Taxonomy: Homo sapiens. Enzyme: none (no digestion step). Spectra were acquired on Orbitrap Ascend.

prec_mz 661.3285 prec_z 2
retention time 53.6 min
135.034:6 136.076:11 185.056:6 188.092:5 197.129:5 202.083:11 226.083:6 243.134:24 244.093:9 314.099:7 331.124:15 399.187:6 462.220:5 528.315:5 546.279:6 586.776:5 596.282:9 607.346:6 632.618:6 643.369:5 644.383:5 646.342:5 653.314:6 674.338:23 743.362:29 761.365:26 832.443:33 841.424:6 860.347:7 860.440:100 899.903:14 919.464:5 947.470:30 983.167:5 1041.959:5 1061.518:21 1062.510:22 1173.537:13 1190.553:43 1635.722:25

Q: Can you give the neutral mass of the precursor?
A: Neutral mass = 2 × (m/z − 1.00728) = 1320.642 Da.

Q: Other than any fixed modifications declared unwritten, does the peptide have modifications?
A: Nope.

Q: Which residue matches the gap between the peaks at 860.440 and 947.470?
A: gap=87.030; residue=serine (S); residue mass=87.032

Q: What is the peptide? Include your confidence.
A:
  RQFNQSVSNEL, almost certain

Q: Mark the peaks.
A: y4 (462.220), b4 (546.279), b5 (674.338), b6 (761.365), b7 (860.440), b8 (947.470), b9 (1061.518), b10 (1190.553), y2-H2O (243.134), b6-H2O (743.362), b10-NH3 (1173.537), b10-H2O++ (586.776), a5 (646.342), a7 (832.443), internal SN (202.083), internal NE-H2O (226.083), internal NE (244.093), internal SNE (331.124)

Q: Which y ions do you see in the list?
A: y4.